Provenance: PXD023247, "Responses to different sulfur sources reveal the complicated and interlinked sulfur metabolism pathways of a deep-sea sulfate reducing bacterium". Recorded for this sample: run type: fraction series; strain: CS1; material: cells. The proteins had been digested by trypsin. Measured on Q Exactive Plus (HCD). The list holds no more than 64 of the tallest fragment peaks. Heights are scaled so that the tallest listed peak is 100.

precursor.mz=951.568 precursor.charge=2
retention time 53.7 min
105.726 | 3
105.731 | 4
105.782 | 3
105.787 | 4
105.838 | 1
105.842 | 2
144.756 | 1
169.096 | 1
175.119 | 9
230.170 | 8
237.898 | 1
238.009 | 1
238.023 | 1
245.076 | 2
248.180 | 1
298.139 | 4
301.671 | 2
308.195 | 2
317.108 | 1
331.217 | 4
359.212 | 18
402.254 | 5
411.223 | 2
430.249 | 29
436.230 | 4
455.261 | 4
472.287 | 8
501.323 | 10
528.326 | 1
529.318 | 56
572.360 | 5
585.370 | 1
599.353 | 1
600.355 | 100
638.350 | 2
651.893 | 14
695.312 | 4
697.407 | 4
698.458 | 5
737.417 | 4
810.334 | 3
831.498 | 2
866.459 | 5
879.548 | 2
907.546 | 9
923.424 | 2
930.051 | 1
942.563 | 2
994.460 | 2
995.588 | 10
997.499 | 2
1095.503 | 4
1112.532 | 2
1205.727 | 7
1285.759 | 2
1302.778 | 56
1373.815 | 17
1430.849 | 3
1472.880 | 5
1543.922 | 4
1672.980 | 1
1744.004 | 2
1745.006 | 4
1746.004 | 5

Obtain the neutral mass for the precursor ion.
The value is 1901.121 Da, the product of (m/z − 1.00728) and 2.

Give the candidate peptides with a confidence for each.
[+229.1629]-EAVAPPIPAELLPTVR (confident)

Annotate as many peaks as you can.
m/z 175.119: y1
m/z 472.287: y4
m/z 585.370: y5
m/z 698.458: y6
m/z 995.588: y9
m/z 1205.727: y11
m/z 1302.778: y12
m/z 651.893: y12 2+
m/z 1373.815: y13
m/z 1472.880: y14
m/z 1543.922: y15
m/z 359.212: b1
m/z 430.249: b2
m/z 529.318: b3
m/z 600.355: b4
m/z 697.407: b5
m/z 907.546: b7
m/z 1430.849: b12
m/z 455.261: y4-NH3
m/z 1285.759: y12-NH3
m/z 331.217: a1
m/z 402.254: a2
m/z 501.323: a3
m/z 572.360: a4
m/z 879.548: a7
m/z 942.563: parent-H2O 2+
m/z 169.096: AP internal
m/z 298.139: PAE internal
m/z 308.195: PPI internal
m/z 411.223: IPAE internal
m/z 230.170: cleaved tag

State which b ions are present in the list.
b1, b2, b3, b4, b5, b7 and b12.